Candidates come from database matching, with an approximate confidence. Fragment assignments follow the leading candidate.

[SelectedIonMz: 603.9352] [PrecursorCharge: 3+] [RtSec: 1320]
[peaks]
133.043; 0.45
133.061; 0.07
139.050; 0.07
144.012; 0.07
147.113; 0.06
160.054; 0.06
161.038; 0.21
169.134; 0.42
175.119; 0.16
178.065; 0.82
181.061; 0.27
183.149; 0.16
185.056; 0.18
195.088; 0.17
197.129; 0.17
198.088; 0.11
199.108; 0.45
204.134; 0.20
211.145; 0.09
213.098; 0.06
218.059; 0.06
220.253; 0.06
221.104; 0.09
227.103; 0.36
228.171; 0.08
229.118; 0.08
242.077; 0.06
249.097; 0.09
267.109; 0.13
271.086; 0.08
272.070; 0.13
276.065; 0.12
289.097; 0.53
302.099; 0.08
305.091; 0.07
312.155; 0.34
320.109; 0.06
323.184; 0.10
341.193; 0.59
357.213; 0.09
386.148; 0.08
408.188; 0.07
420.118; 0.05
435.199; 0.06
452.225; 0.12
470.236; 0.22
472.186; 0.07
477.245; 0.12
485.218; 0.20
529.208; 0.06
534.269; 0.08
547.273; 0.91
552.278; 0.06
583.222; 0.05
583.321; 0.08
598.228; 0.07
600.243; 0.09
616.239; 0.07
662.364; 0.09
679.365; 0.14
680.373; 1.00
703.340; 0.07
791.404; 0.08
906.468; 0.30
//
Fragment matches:
147.113,y1
204.134,y2
341.193,y3
470.236,y4
583.321,y5
680.373,y6
906.468,y8
289.097,b2
386.148,b3
485.218,b4
600.243,b5
323.184,y3-H2O
452.225,y4-H2O
662.364,y6-H2O
791.404,y7-H2O
271.086,b2-H2O
272.070,b2-NH3
583.222,b5-NH3
133.043,a1
305.091,internal-C(cam)GS
312.155,internal-PVD
420.118,internal-DC(cam)GS
472.186,internal-PVDC(cam)
477.245,internal-PIEH
529.208,internal-PVDC(cam)G
534.269,internal-PIEHG
616.239,internal-PVDC(cam)GS
703.340,internal-PEPIEH
Interpretation: C(cam)QPVDC(cam)GSPEPIEHGK
Confidence: very strong
Chemical formula: C74H116N22O27S2; Backbone bonds with an ion: 11 of 15; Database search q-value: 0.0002; Protein: Complement C1s subcomponent (C1S, A0A9L0SXE9); Order not fixed by the main ion series: C1-Q2, C6-S8, P9-E10

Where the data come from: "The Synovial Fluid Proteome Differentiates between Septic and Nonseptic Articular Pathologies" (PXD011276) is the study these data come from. The sample was sourced from Equus caballus. The study profiles the equine synovial fluid proteome to find protein markers that separate septic from non-septic joint disease, and osteoarthritis from osteochondrosis. Synovial fluid from clinically diagnosed horses and from healthy abattoir joints was compared by label-free quantitative proteomics. The runs here cover the healthy, osteoarthritis and osteochondrosis groups. The sample: material: synovial fluid; health: osteoarthritis; extract: ProteoMiner low-abundance protein enrichment, on-bead tryptic digest. The protein sample was treated with trypsin for digestion. Which instrument? Q Exactive.